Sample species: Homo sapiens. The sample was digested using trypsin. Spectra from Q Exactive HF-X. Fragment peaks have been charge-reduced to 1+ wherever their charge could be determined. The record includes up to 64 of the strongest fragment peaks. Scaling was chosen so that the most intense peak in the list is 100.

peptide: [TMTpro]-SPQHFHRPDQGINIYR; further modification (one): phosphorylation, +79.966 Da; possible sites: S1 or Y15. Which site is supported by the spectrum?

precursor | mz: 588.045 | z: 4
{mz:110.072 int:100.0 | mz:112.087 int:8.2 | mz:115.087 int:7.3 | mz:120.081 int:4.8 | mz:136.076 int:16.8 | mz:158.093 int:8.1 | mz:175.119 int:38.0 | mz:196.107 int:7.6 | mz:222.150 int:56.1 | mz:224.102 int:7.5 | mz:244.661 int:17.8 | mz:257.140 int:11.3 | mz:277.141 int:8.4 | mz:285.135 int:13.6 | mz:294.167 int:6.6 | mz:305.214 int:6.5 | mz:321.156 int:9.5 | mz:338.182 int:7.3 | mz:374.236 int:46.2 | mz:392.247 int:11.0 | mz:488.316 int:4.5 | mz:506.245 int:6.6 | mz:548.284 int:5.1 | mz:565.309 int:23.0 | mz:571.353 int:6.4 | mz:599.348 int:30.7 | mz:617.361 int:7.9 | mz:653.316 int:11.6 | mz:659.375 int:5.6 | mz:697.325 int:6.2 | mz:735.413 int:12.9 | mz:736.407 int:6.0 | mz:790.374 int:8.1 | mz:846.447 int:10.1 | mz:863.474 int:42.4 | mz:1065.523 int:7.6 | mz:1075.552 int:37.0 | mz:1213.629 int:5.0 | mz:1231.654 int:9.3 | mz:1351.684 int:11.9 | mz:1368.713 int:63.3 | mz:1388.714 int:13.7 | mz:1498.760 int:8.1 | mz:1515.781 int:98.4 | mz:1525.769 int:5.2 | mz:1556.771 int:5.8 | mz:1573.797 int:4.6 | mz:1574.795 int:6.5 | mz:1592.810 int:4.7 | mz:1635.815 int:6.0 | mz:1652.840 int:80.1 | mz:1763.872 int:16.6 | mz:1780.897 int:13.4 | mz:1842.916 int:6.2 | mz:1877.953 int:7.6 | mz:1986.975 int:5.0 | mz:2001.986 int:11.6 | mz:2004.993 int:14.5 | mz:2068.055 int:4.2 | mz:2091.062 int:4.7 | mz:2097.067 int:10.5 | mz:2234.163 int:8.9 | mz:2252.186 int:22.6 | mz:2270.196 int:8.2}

For y11 at 1368.713, y12 at 1515.781 and y13 at 1652.840, S1 gives a match and placement on Y15 gives none. With the modification at S1, the peptide reads [TMTpro]-S[Phospho]PQHFHRPDQGINIYR.

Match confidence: 99%
Ions assigned: 175.119 = y1; 338.182 = y2; 565.309 = y4; 735.413 = y6; 863.474 = y7; 1075.552 = y9; 1231.654 = y10; 1368.713 = y11; 1515.781 = y12; 1652.840 = y13; 1780.897 = y14; 1877.953 = y15; 697.325 = b3; 158.093 = y1-NH3; 321.156 = y2-NH3; 548.284 = y4-NH3; 846.447 = y7-NH3; 1351.684 = y11-NH3; 1498.760 = y12-NH3; 1635.815 = y13-NH3; 1763.872 = y14-NH3; 599.348 = b3-H3PO4; 736.407 = b4-H3PO4; 1388.714 = b9-H3PO4; 1573.797 = b11-H3PO4; 257.140 = int HF-CO; 285.135 = int HF; 294.167 = int HR; 506.245 = int HRPD; 110.072 = imm. H; 112.087 = imm. R-NH3; 120.081 = imm. F; 136.076 = imm. Y; 305.214 = whole tag; 1574.795 = b11-H3PO4 isotope